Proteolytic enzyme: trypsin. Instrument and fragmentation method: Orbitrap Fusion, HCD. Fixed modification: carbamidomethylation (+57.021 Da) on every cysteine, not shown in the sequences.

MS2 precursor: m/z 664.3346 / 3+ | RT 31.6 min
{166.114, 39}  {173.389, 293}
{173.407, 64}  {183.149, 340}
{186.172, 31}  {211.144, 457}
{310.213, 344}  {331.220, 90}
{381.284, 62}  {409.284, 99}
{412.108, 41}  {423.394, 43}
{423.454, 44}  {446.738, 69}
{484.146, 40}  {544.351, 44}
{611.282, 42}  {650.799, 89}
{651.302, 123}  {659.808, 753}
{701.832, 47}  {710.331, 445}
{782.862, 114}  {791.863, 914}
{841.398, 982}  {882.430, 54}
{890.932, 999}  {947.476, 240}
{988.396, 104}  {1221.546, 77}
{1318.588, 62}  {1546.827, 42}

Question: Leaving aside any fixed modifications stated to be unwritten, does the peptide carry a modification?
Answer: No, nothing to report.

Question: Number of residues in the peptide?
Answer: A total of 17 residues.

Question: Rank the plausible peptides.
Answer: PLVVYTPPGYDDDLDRR
Conf.: 99%

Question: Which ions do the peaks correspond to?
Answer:
m/z 890.932: y(15)++
m/z 841.398: y(14)++
m/z 791.863: y(13)++
m/z 659.808: y(11)++
m/z 211.144: b(2)
m/z 710.331: y(12)++
m/z 310.213: b(3)
m/z 183.149: a(2)
m/z 947.476: y(16)++
m/z 651.302: y(11)-NH3++
m/z 782.862: y(13)-H2O++
m/z 409.284: b(4)
m/z 331.220: y(2)
m/z 650.799: y(11)-H2O++
m/z 1221.546: y(10)
m/z 381.284: a(4)
m/z 1318.588: y(11)
m/z 882.430: y(15)-NH3++
m/z 611.282: y(10)++
m/z 166.114: y(2)++

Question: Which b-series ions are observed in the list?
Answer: b2, b3 and b4.

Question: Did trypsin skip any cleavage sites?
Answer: Yes; the enzyme missed 1, after R16.

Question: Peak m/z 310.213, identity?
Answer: Peak m/z 310.213 -> b(3): the first 3 residues (PLV), charge 1+.